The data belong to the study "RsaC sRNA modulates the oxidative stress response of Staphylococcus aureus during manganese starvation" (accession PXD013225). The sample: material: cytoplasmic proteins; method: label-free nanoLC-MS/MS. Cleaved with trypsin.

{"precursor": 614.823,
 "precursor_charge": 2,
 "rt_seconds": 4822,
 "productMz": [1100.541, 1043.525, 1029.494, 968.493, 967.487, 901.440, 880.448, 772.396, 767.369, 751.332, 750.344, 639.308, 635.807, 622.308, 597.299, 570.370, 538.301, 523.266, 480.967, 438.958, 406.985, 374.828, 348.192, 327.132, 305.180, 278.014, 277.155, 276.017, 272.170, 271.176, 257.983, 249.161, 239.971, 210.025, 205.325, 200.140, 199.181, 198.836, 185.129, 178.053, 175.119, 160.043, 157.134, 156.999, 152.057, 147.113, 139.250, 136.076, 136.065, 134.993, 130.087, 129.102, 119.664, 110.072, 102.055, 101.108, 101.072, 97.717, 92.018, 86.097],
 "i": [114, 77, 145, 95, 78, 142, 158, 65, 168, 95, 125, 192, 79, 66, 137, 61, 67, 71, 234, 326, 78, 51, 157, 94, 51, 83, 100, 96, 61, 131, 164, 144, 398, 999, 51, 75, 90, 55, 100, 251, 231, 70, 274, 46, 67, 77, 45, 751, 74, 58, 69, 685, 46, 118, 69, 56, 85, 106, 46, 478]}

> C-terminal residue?
The residue is arginine (R).

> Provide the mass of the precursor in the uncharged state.
That works out to 1227.631 Da: (m/z − 1.00728) × 2.

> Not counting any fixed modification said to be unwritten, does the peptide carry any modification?
No modifications to list.

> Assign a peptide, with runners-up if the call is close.
KAQEAYLSYR (prob. 0.95)

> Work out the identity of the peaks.
136.076 -> immonium Y, 86.097 -> immonium L/I, 175.119 -> y1, 1029.494 -> y8, 901.440 -> y7, 1100.541 -> y9, 101.072 -> immonium Q, 200.140 -> b2, 102.055 -> immonium E, 538.301 -> y4, 772.396 -> y6, 101.108 -> a1
Another precursor seems to contribute: ALYLQGYNSAK [z=2] - 147.113 -> y1, 185.129 -> b2, 305.180 -> y3, 348.192 -> b3, 639.308 -> y6, 767.369 -> y7, 880.448 -> y8